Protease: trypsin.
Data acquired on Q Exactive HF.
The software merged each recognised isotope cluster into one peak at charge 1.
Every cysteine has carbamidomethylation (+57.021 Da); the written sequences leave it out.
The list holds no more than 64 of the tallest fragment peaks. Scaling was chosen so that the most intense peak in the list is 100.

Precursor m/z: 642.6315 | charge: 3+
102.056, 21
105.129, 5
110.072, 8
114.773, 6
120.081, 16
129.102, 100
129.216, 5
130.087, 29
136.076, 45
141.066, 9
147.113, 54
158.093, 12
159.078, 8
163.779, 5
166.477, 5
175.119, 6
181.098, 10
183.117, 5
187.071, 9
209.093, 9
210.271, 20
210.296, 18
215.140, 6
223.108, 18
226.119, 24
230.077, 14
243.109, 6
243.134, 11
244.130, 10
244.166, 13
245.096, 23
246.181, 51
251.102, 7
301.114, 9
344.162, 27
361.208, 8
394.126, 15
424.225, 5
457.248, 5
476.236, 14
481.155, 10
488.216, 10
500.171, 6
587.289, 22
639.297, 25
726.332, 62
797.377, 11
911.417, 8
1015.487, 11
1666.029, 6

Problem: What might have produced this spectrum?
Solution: {"DKPM[+15.9949]VLEADNASYDDVK": 0.99}

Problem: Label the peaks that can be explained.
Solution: 102.056 Imm-E, 129.102 y1-18, 130.087 y1-17, 136.076 Imm-Y, 141.066 AS-18 internal, 147.113 y1, 159.078 AS internal, 187.071 AD internal, 215.140 LE-28 internal, 223.108 SY-28 internal, 226.119 b2-18, 230.077 DN internal, 243.134 LE internal, 244.130 b2, 245.096 PM[+15.9949] internal, 246.181 y2, 251.102 SY internal, 301.114 ADN internal, 344.162 PM[+15.9949]V internal, 361.208 y3, 394.126 YDD internal, 457.248 PM[+15.9949]VL internal, 476.236 y4, 481.155 SYDD internal, 488.216 b4, 587.289 b5, 639.297 y5, 726.332 y6, 797.377 y7, 911.417 y8, 1015.487 b9

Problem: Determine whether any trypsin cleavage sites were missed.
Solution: No.

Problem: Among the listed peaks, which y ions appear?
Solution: y1, y2, y3, y4, y5, y6, y7 and y8.

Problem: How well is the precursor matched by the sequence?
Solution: Calculation gives m/z 642.6314, hence an error of +0.1 ppm.